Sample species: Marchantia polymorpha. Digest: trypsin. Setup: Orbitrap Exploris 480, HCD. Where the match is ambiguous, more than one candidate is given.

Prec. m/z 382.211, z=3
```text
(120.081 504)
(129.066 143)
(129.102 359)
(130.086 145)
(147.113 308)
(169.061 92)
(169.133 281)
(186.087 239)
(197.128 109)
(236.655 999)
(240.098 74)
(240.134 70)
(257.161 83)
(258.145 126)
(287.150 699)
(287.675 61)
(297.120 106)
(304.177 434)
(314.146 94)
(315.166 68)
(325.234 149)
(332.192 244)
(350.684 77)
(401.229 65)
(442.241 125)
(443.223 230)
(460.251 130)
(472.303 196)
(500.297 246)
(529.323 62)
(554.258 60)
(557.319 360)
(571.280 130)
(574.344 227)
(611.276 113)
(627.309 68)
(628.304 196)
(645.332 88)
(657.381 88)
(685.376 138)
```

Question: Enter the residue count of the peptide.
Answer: 10 amino acid residues.

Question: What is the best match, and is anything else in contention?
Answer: FRPVGQQGQK
Estimated confidence: secure

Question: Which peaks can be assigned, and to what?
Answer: immonium F at 120.081, y1-H2O at 129.102, y1-NH3 at 130.086, y1 at 147.113, internal PV-CO at 169.133, internal GQ at 186.087, internal PV at 197.128, y2-H2O at 257.161, y2-NH3 at 258.145, b2-NH3 at 287.150, b2 at 304.177, internal GQQ at 314.146, y3-NH3 at 315.166, y3 at 332.192, b3 at 401.229, y4-H2O at 442.241, y4-NH3 at 443.223, y4 at 460.251, a4 at 472.303, b4 at 500.297, a5 at 529.323, b5 at 557.319, y5-NH3 at 571.280, y6-NH3 at 628.304, y6 at 645.332, a6 at 657.381, b6 at 685.376